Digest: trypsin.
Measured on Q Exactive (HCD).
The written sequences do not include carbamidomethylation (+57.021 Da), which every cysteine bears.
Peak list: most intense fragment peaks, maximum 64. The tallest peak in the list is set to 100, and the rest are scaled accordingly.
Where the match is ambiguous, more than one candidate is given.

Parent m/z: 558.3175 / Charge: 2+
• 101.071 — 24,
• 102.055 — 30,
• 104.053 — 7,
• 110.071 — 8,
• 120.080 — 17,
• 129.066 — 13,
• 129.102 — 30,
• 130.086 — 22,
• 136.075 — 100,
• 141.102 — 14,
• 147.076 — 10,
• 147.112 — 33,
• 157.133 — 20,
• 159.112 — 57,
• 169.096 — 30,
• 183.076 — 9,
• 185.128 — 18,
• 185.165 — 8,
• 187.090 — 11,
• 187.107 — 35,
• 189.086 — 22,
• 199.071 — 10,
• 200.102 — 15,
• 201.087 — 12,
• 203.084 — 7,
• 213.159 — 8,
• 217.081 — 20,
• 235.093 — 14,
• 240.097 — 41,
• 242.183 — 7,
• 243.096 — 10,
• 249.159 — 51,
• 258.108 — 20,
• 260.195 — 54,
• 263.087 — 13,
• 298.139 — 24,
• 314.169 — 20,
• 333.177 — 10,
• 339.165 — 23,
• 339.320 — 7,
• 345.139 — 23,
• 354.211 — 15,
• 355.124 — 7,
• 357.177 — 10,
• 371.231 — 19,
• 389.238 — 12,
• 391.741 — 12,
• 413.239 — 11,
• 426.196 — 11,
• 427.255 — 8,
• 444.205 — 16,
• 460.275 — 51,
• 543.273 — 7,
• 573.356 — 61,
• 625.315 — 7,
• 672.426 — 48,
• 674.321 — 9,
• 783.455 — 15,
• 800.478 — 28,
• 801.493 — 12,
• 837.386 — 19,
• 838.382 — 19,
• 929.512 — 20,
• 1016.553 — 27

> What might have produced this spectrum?
VSEQVLAELK
Confidence in the match: 99%
Competing matches: none

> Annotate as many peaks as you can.
147.112	y(1)
260.195	y(2)
389.238	y(3)
460.275	y(4)
573.356	y(5)
672.426	y(6)
800.478	y(7)
929.512	y(8)
1016.553	y(9)
187.107	b(2)
444.205	b(4)
543.273	b(5)
129.102	y(1)-H2O
130.086	y(1)-NH3
242.183	y(2)-H2O
371.231	y(3)-H2O
783.455	y(7)-NH3
391.741	y(7)-H2O²⁺
169.096	b(2)-H2O
298.139	b(3)-H2O
426.196	b(4)-H2O
159.112	a(2)
157.133	internal LA-CO
183.076	internal AE-H2O
185.128	internal LA
185.165	internal VL-CO
189.086	internal SE-CO
199.071	internal SE-H2O
201.087	internal AE
213.159	internal VL
217.081	internal SE
240.097	internal EQ-H2O
258.108	internal EQ
314.169	internal LAE
339.165	internal EQV-H2O
345.139	internal SEQ
357.177	internal EQV
413.239	internal VLAE
427.255	internal LAEL
101.071	immonium Q
102.055	immonium E

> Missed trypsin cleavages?
None were missed.

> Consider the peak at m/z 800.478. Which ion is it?
m/z: 800.478 | Ion: y(7) | Description: the last 7 residues (QVLAELK), charge 1+

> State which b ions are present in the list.
b2, b4 and b5.